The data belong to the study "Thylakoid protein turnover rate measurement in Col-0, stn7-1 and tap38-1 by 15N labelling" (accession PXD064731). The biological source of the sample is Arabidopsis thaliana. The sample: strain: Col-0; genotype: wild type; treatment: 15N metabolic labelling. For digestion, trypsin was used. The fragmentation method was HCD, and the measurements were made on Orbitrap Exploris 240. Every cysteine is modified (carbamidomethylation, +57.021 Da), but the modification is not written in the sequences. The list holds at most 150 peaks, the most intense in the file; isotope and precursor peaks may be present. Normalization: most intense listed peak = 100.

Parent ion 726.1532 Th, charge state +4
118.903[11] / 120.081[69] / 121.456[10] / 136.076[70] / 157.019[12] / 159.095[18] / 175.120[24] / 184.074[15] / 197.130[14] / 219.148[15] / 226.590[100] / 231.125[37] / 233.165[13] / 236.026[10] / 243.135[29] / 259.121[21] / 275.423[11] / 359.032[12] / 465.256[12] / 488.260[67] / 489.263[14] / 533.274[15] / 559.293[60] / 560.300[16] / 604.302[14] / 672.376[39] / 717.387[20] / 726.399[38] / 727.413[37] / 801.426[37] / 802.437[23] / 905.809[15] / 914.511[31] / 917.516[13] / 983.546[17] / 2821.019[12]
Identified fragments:
* 175.120 = y1 +R
* 488.260 = y5
* 559.293 = y6 +A
* 672.376 = y7 +L
* 801.426 = y8 +E
* 914.511 = y9 +L
* 136.076 = Imm-Y
* 489.263 = y5 isotope
* 560.300 = y6 isotope
Proposed sequence: VGTGAPVYLAAVLEYLAAEVLELAGNAAR
Assignment confidence: 0.60
Not ruled out: none in contention
Observed mass: 2900.584 Da